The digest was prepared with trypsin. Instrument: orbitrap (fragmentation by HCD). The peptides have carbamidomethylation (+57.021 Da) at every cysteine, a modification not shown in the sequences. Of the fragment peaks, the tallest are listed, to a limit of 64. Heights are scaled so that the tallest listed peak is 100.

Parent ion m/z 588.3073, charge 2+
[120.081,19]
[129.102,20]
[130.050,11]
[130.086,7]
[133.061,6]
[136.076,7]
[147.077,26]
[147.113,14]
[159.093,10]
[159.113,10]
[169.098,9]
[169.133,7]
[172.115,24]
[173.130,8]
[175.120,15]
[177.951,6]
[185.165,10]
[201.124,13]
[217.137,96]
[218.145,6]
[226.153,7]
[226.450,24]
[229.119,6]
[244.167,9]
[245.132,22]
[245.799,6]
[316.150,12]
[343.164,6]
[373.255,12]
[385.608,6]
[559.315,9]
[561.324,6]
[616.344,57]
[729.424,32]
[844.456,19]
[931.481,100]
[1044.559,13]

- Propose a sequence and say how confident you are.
  MLSDLGADVVR
Estimated probability: 99%

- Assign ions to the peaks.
  int(LS-CO) = 173.130, y1+ = 175.120, int(LS) = 201.124, a2+ = 217.137, int(DL) = 229.119, b2+ = 245.132, int(LSD) = 316.150, y3+ = 373.255, y5+ = 559.315, y6+ = 616.344, y7+ = 729.424, y8+ = 844.456, y9+ = 931.481, y10+ = 1044.559

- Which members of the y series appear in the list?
  y1, y3, y5, y6, y7, y8, y9 and y10.